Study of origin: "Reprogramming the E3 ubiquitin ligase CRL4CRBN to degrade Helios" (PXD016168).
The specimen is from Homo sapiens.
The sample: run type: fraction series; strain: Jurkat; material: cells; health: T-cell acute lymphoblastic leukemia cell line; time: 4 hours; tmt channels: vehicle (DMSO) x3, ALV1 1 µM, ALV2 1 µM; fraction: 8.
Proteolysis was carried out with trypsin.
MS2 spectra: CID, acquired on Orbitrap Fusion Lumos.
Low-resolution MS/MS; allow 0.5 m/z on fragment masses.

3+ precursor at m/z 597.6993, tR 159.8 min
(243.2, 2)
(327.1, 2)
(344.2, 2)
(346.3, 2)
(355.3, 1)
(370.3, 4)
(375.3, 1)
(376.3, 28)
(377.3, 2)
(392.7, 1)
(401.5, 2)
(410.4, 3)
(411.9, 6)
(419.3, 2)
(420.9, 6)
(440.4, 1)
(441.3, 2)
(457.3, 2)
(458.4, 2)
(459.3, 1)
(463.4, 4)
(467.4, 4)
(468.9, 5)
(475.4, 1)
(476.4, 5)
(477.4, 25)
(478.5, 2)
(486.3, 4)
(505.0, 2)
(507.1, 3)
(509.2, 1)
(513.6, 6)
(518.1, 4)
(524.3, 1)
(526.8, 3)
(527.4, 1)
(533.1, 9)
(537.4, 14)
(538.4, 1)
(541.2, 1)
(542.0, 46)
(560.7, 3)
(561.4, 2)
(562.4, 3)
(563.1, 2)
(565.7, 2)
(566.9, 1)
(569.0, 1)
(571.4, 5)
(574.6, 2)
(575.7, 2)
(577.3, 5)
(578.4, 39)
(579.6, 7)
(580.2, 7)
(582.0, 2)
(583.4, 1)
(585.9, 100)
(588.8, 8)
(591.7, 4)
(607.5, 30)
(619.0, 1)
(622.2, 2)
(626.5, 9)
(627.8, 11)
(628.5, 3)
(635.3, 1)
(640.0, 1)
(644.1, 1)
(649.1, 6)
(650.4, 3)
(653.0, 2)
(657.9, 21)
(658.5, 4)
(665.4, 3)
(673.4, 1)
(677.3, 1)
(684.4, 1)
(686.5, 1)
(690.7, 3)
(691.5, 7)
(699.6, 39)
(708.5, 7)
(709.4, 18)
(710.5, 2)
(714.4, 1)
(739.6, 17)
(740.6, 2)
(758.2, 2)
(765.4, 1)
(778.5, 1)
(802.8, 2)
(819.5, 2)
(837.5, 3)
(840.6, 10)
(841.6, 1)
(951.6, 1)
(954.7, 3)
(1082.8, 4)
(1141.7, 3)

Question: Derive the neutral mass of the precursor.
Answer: That works out to 1790.076 Da: (m/z − 1.00728) × 3.

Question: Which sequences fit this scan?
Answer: [TMT6plex]-LAVILTNQMTTK[TMT6plex], probability 0.99

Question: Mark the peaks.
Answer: 376.3: y1 | 477.4: y2 | 578.4: y3 | 709.4: y4 | 837.5: y5 | 476.4: y6²⁺ | 526.8: y7²⁺ | 626.5: b4 | 739.6: b5 | 840.6: b6 | 420.9: b6²⁺ | 954.7: b7 | 1082.8: b8 | 542.0: b8²⁺ | 607.5: b9²⁺ | 657.9: b10²⁺ | 708.5: b11²⁺ | 561.4: y3-NH3 | 691.5: y4-H2O | 411.9: b6-H2O²⁺ | 533.1: b8-H2O²⁺ | 699.6: b11-H2O²⁺ | 377.3: y1 13C | 478.5: y2 13C | 579.6: y3 13C | 710.5: y4 13C | 740.6: b5 13C | 841.6: b6 13C

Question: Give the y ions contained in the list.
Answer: y1, y2, y3, y4, y5, y6 and y7.

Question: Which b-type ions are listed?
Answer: b4, b5, b6, b7, b8, b9, b10 and b11.

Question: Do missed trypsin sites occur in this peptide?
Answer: Missed cleavages: none.